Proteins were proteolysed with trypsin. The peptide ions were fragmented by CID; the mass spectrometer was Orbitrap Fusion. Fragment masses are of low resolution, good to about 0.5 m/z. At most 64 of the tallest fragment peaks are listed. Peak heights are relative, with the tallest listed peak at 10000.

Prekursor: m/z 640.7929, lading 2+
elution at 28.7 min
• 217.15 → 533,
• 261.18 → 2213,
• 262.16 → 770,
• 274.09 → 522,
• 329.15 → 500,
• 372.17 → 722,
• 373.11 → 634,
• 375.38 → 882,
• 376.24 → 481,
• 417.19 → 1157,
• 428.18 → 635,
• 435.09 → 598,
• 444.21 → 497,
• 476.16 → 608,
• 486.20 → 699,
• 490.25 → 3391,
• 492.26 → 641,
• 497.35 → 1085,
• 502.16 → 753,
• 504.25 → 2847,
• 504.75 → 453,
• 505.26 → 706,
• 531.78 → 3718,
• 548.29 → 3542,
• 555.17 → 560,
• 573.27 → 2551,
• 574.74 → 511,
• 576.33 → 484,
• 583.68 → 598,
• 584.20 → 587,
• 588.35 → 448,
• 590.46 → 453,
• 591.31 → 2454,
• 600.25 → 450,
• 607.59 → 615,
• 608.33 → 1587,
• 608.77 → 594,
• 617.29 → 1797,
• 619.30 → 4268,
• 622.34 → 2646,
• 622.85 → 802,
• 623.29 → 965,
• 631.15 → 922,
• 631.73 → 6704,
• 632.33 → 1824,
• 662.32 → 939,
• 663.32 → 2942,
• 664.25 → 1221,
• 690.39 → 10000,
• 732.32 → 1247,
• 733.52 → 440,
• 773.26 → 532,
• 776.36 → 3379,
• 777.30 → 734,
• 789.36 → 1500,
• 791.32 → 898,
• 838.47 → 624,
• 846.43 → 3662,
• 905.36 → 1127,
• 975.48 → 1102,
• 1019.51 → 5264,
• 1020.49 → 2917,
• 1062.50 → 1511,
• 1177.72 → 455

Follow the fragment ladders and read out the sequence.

The precursor is at m/z 640.7929, its charge is 2+, and its neutral mass is 1279.571 Da.

Reading the y ions from the C-terminus, with water plus a proton (19.018) as the start:
y2 262.16: +243.14 = a gap (could be D + K/Q, or E + N, or G + W, or R + S, in either order)
y3 376.24: +114.08 = N
y4 490.25: +114.01 = N
y5 619.30: +129.05 = E
y6 690.39: +71.09 = A
y7 789.36: +98.97 = V
y8 846.43: +57.07 = G
y9 975.48: +129.05 = E
y10 1062.50: +87.02 = S
From the end of the y ladder to the whole peptide (MH+): 218.08 = a gap (could be A + F, or A + M(+15.99), or M + S, in either order)

In the b series, reading runs from the N-terminus and begins at a proton (1.007):
b? 435.09: +434.08 = a gap of unknown composition
b? 492.26: +57.17 = G
b? 591.31: +99.05 = V
b? 662.32: +71.01 = A
b? 791.32: +129.00 = E
b? 905.36: +114.04 = N
b? 1019.51: +114.15 = N
How far from the last b ion to MH+ minus water? 243.06 = a gap (could be D + K/Q, or E + N, or G + W, or R + S, in either order)

Partial sequence: [218.08]SEGVAENN[243.14].

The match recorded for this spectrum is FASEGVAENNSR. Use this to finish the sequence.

218.08 = FA (calculated 218.106)
243.14 = SR (calculated 243.133)
Total: 1279.579 Da calculated, 1279.571 Da from the precursor.

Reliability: 99%
Explained peaks:
262.16 → y2
376.24 → y3
490.25 → y4
619.30 → y5
690.39 → y6
789.36 → y7
846.43 → y8
975.48 → y9
1062.50 → y10
531.78 → y10^2
435.09 → b4
492.26 → b5
591.31 → b6
662.32 → b7
791.32 → b8
905.36 → b9
1019.51 → b10
417.19 → b4-H2O
573.27 → b6-H2O
631.73 → p-H2O^2
1020.49 → b10+i